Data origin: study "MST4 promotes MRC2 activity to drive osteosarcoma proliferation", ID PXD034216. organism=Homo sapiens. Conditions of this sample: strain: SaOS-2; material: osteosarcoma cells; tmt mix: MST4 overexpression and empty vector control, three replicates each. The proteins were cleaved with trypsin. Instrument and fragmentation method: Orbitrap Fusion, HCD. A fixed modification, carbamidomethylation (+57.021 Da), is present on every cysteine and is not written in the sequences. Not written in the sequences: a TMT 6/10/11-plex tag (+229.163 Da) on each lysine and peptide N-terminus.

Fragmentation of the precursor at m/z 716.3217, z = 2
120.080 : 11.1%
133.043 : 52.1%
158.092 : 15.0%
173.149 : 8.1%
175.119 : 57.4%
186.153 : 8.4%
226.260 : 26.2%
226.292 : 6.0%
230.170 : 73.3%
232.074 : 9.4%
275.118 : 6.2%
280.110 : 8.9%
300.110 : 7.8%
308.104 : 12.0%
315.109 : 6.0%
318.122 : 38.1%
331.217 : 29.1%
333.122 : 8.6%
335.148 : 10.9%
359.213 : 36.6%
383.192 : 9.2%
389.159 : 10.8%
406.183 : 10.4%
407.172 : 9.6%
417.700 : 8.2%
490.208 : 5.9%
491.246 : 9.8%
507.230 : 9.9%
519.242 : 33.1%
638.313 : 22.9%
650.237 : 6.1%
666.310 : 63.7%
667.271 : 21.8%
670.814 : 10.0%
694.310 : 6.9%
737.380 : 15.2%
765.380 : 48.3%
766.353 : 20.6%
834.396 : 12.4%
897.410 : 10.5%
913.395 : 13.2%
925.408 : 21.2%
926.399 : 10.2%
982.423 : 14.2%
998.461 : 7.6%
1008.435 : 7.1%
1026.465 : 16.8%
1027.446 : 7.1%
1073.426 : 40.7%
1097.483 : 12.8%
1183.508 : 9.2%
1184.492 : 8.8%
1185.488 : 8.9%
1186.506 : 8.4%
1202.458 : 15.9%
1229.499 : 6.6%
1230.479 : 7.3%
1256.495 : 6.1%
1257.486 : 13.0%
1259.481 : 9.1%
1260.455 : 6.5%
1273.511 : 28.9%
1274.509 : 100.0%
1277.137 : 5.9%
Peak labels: 175.12 [y1], 335.15 [y2], 406.18 [y3], 507.23 [y4], 667.27 [y5], 913.40 [y7], 1073.43 [y8], 359.21 [b1], 519.24 [b2], 666.31 [b3], 765.38 [b4], 925.41 [b5], 1026.47 [b6], 1097.48 [b7], 158.09 [y1-17], 318.12 [y2-17], 389.16 [y3-17], 490.21 [y4-17], 650.24 [y5-17], 1008.44 [b6-18], 331.22 [a1], 491.25 [a2], 638.31 [a3], 737.38 [a4], 897.41 [a5], 998.46 [a6], 232.07 [int. AC], 280.11 [int. CF-28], 308.10 [int. CF], 315.11 [int. CTA-18], 333.12 [int. CTA], 407.17 [int. CFV], 120.08 [Imm-F], 133.04 [Imm-C(cam)], 230.17 [tag ion]
Match: ECFVCTACR, probability 0.99
Modified residues: only the fixed ones
Elemental formula: C55[13C]4H95N16[15N]O18S3
Calculated mass: 1430.6308 Da
Explained intensity: 66%
Cleavages seen: 8 of 8
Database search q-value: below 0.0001
Observed mass: 1430.629 Da
Residues the ladder does not order: none